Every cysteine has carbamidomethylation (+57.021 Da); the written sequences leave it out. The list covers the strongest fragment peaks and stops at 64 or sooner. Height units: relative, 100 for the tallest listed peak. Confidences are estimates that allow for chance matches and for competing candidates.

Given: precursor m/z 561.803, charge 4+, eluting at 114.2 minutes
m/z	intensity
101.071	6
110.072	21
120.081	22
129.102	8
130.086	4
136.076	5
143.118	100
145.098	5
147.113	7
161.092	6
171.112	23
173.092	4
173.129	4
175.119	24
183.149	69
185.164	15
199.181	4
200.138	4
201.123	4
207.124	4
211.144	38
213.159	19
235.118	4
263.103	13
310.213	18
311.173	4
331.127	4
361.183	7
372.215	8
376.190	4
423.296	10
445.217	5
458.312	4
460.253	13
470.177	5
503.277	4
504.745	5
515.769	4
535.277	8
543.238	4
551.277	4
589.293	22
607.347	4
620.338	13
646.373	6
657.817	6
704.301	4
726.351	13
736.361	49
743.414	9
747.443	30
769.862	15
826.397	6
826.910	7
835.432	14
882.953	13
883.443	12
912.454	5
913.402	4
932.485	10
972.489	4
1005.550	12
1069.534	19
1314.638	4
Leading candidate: GLPIVLISHNMPHVFEVADR, high, 99%
PTMs: none
Calculated mass: 2243.1885 Da
Backbone bonds with an ion: 15 of 19
Stretches of unproven order: G1-L2, P3-I4, N10-M11, A18-D19
Peak labels: imm H (110.072); imm F (120.081); a2 (143.118); b2 (171.112); int IS-CO (173.129); y1 (175.119); int LP-CO (183.149); int IV-CO (185.164); int IS (201.123); int PH-CO (207.124); int LP (211.144); int IV (213.159); int PH (235.118); int PIV (310.213); y3 (361.183); int VFE (376.190); int LPIV (423.296); y4 (460.253); y9 2+ (535.277); y14 3+ (551.277); y5 (589.293); y11 2+ (657.817); y12 2+ (726.351); y6 (736.361); y13 2+ (769.862); y14 2+ (826.397); y7 (835.432); y15 2+ (882.953); y16 2+ (932.485); y8 (972.489); y9 (1069.534); y11 (1314.638)

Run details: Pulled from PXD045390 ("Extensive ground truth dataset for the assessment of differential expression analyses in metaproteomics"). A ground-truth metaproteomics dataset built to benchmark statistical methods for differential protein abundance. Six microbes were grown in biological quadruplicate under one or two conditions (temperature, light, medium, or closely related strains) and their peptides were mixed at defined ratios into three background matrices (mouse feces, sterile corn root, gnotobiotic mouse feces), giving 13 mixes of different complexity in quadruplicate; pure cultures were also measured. The protease used was trypsin. Acquisition details: instrument Orbitrap Exploris 480, fragmentation HCD.